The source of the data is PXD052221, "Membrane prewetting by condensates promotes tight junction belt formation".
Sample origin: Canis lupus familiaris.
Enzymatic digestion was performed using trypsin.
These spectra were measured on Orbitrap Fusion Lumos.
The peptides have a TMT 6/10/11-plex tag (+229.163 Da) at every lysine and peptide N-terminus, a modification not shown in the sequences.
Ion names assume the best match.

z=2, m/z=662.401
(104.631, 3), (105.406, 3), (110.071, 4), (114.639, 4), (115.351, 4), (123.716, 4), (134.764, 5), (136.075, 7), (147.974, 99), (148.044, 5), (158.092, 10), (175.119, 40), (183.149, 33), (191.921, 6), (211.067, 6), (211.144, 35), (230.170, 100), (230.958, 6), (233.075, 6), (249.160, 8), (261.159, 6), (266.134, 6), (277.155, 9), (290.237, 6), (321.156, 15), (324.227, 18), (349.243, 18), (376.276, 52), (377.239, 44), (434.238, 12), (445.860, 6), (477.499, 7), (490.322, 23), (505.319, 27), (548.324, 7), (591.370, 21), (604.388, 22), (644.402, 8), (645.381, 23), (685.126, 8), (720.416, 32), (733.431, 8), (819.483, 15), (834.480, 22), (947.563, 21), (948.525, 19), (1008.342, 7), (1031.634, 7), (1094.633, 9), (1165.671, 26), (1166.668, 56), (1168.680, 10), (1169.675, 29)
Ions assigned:
376.276	y1+
505.319	y2+
604.388	y3+
733.431	y4+
834.480	y5+
947.563	y6+
377.239	b1+
490.322	b2+
591.370	b3+
720.416	b4+
819.483	b5+
948.525	b6+
349.243	a1+
230.170	intact tag
Match: FLTEVEK
Confidence: moderate, 65%
Other possibilities: FITEVEK [very low, 30%]